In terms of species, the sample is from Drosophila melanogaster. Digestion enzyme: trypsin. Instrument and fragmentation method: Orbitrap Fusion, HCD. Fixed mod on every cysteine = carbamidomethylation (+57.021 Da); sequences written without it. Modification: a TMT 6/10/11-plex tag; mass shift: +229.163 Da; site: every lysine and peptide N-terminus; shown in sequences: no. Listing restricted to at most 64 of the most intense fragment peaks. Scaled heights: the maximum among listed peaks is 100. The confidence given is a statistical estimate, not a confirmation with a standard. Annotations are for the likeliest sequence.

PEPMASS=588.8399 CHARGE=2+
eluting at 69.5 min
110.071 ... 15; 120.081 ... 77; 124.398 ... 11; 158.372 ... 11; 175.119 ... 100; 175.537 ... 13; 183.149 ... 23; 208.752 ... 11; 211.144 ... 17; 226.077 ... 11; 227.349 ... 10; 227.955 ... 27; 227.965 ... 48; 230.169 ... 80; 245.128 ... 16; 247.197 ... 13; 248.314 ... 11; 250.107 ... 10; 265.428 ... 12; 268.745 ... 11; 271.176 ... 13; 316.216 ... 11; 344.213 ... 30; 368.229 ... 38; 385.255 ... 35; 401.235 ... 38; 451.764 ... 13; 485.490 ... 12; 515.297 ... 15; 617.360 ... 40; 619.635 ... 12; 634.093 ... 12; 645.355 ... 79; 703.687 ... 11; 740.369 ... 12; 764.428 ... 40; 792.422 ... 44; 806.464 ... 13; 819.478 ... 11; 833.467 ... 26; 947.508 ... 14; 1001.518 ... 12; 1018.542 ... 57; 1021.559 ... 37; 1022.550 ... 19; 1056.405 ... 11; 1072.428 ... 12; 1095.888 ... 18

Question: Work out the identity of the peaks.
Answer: 175.12 y_1 | 385.26 y_3 | 833.47 y_7 | 344.21 b_1 | 401.24 b_2 | 645.36 b_4 | 792.42 b_5 | 271.18 y_2-NH3 | 368.23 y_3-NH3 | 515.30 y_4-NH3 | 316.22 a_1 | 617.36 a_4 | 764.43 a_5 | 183.15 internal PL-CO | 211.14 internal PL | 245.13 internal PF | 120.08 imm F | 230.17 intact tag

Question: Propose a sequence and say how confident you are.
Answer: NGPFFPLR
Est. probability: 95%

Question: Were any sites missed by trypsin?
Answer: There are none.

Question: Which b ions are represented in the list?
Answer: b1, b2, b4 and b5.